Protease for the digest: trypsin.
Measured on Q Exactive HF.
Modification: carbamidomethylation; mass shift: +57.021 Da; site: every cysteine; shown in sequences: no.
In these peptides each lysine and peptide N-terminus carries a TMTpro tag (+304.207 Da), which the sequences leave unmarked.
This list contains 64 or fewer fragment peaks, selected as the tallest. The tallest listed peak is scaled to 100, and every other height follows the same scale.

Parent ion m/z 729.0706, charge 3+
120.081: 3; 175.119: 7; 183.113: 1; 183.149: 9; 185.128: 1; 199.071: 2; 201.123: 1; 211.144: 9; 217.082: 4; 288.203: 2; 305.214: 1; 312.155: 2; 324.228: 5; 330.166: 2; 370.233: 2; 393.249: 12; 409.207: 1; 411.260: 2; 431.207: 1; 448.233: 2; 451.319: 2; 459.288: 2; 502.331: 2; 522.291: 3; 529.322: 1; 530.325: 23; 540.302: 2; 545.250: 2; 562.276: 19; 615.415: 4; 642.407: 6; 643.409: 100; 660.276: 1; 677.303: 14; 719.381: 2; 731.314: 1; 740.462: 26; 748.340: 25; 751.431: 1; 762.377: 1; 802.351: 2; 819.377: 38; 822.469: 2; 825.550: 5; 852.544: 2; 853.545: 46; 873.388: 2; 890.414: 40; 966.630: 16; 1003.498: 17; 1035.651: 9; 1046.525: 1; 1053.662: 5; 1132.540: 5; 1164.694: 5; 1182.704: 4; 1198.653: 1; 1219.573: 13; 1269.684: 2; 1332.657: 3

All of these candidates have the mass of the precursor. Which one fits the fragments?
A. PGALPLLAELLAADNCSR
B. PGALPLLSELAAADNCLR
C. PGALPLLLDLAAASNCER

PGALPLLSELAAADNCLR, choice B. The counts of b and y ions that match are 9 for A, 20 for B and 9 for C.

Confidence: 0.99
Assignments: {"y1": 175.12, "LS-H2O internal": 183.11, "LP-CO internal": 183.15, "AL internal": 185.13, "SE-H2O internal": 199.07, "LS internal": 201.12, "LP internal": 211.14, "SE internal": 217.08, "y2": 288.20, "intact tag": 305.21, "LSE-H2O internal": 312.16, "LPL internal": 324.23, "LSE internal": 330.17, "PLLS internal": 411.26, "y3-NH3": 431.21, "y3": 448.23, "b2": 459.29, "a3": 502.33, "b3": 530.33, "PLLSE internal": 540.30, "y4-NH3": 545.25, "y4": 562.28, "a4": 615.42, "b4": 643.41, "y5-NH3": 660.28, "y5": 677.30, "y6-NH3": 731.31, "b5": 740.46, "y6": 748.34, "y7-NH3": 802.35, "y7": 819.38, "a6": 825.55, "b6": 853.55, "y8-NH3": 873.39, "y8": 890.41, "b7": 966.63, "y9": 1003.50, "b8-H2O": 1035.65, "b8": 1053.66, "y10": 1132.54, "b9-H2O": 1164.69, "b9": 1182.70, "y11": 1219.57, "y12": 1332.66}